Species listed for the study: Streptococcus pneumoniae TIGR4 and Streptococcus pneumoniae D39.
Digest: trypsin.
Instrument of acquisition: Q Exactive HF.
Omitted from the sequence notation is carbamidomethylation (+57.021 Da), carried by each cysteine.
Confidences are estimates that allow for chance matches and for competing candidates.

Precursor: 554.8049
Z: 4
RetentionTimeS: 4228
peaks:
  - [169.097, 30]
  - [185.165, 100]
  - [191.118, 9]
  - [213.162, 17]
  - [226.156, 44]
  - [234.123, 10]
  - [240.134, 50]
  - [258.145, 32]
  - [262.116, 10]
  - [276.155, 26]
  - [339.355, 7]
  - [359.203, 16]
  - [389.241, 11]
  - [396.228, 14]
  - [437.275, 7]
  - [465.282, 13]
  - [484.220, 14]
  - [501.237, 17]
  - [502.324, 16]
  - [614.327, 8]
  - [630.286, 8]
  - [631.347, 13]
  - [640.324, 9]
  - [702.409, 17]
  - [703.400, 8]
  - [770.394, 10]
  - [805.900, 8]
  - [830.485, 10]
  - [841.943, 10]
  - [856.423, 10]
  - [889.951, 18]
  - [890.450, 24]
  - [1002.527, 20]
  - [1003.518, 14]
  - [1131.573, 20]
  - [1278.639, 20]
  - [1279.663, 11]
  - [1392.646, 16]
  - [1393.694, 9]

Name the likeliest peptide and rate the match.
VLPKPAAFNFEGDKAELIEK (99%)

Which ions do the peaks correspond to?
* 276.16 = y2
* 389.24 = y3
* 502.32 = y4
* 702.41 = y6
* 830.49 = y7
* 1002.53 = y9
* 1131.57 = y10
* 1278.64 = y11
* 770.39 = y13++
* 805.90 = y14++
* 889.95 = y16++
* 213.16 = b2
* 258.15 = y2-H2O
* 185.17 = a2
* 169.10 = int(PA)
* 226.16 = int(PK)
* 234.12 = int(FN-CO)
* 240.13 = int(PAA)
* 262.12 = int(FN)
* 465.28 = int(PKPAA)
* 890.45 = y16++ M+1

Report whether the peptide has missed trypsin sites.
Yes; the enzyme missed 1, after K14.

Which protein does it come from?
6-phosphogluconate dehydrogenase, decarboxylating (gnd, A0A0H2ZLA5, Streptococcus pneumoniae), residues 305 to 324.

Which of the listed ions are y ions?
y2, y3, y4, y6, y7, y9, y10, y11, y13, y14 and y16.

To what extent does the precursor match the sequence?
The theoretical m/z is 554.8045, which gives an error of +0.7 ppm.